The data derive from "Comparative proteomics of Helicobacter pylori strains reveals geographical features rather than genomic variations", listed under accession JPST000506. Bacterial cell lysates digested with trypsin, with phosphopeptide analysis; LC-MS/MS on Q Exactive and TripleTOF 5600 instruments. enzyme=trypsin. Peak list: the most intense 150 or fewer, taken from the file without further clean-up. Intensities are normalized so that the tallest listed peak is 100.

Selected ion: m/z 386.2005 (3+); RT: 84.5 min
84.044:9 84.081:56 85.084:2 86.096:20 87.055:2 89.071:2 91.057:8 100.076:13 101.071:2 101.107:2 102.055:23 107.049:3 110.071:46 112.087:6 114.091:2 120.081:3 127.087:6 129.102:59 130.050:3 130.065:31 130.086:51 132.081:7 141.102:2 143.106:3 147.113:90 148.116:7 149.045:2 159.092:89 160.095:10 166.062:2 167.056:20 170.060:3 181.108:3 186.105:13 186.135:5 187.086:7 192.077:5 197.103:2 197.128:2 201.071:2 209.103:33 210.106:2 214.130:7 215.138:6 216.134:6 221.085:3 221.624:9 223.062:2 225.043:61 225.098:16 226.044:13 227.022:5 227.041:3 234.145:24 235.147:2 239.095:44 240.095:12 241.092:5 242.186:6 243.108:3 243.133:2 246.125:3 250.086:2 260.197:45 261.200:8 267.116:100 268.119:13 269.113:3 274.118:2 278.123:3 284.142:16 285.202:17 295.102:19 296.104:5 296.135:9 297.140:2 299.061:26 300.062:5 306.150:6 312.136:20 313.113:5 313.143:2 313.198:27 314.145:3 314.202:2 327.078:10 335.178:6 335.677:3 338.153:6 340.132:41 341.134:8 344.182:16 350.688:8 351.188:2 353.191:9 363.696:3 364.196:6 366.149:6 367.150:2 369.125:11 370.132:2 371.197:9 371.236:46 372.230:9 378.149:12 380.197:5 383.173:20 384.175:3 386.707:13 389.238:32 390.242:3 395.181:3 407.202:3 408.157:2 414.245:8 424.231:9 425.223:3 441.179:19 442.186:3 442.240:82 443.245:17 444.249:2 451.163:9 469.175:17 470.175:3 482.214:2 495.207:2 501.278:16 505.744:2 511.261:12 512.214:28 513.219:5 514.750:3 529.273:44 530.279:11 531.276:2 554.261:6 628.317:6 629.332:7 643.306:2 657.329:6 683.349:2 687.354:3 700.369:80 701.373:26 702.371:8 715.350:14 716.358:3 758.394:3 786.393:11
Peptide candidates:
1) (cam)-RVESWAHSK: probable
Modifications: carbamidomethylation on the N-terminus | Calculated mass: 1155.5785 Da | Source protein: Fumarate reductase iron-sulfur subunit (frdB, O06914) | Species: Helicobacter pylori | Order taken from the database: none
Ions assigned: 147.11 is y1 | 234.15 is y2 | 186.11 is y3 2+ | 628.32 is y5 | 214.13 is b1 | 313.20 is b2 | 442.24 is b3 | 221.62 is b3 2+ | 529.27 is b4 | 715.35 is b5 | 786.39 is b6 | 505.74 is b8 2+ | 129.10 is y1-H2O | 130.09 is y1-NH3 | 216.13 is y2-H2O | 353.19 is y3-H2O | 306.15 is y5-NH3 2+ | 424.23 is b3-H2O | 511.26 is b4-H2O | 186.14 is a1 | 285.20 is a2 | 414.25 is a3 | 501.28 is a4 | 687.35 is a5 | 758.39 is a6 | 380.20 is p-H2O 3+ | 278.12 is int(AHS-H2O) | 296.14 is int(AHS) | 395.18 is int(WAH) | 482.21 is int(SWAH) | 84.04 is imm. E-H2O | 84.08 is imm. K-NH3 | 101.11 is imm. K | 102.06 is imm. E | 110.07 is imm. H | 112.09 is imm. R-NH3 | 159.09 is imm. W | 85.08 is imm. K-NH3 iso1 | 148.12 is y1 iso1 | 160.10 is imm. W iso1 | 235.15 is y2 iso1 | 297.14 is int(AHS) iso1 | 314.20 is b2 iso1 | 443.25 is b3 iso1 | 444.25 is b3 iso2 | 530.28 is b4 iso1 | 716.36 is b5 iso1